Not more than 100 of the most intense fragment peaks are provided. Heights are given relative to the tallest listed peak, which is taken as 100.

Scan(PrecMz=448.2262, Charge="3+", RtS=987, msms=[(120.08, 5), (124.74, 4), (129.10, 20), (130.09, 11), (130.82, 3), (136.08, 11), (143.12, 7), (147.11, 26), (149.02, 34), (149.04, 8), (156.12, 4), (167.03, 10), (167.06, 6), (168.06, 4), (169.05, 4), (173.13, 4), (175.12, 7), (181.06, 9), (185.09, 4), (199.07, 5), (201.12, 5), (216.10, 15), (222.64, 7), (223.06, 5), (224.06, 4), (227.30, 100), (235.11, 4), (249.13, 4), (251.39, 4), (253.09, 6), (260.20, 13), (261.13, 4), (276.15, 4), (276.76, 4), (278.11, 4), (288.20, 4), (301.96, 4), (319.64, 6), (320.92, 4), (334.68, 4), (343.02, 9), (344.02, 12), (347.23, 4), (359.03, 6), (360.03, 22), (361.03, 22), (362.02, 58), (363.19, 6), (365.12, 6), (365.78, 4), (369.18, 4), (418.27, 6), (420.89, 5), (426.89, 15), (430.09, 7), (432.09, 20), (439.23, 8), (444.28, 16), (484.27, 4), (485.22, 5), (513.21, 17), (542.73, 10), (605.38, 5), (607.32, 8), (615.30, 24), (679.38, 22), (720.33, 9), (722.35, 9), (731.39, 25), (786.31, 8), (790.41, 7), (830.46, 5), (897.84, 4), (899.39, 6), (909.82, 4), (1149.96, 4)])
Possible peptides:
- LM[Oxidation]DHVGTEPSIK [99%]
Mods: oxidation on M2
Theoretical neutral mass: 1341.6599 Da
Precursor error: -2.3 ppm
Explained intensity: 26%
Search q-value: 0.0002
From protein: Dolichyl-diphosphooligosaccharide--protein glycosyltransferase subunit 2 (RPN2, P04844)
Protein positions: 218-229
Stretches of unproven order: G6-E8
Interpreted peaks: 147.11 (y1+), 260.20 (y2+), 347.23 (y3+), 444.28 (y4+), 222.64 (y4++), 731.39 (y7+), 830.46 (y8+), 484.27 (y9++), 615.30 (y11++), 261.13 (b2+), 513.21 (b4+), 899.39 (b8+), 129.10 (y1-H2O+), 130.09 (y1-NH3+), 485.22 (a4+), 426.89 (parent-CH4SO+++)

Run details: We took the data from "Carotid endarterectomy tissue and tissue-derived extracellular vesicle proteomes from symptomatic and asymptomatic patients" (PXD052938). Organism(s): Homo sapiens. enzyme=trypsin. Precursors were fragmented using HCD; instrument: Orbitrap Exploris 480.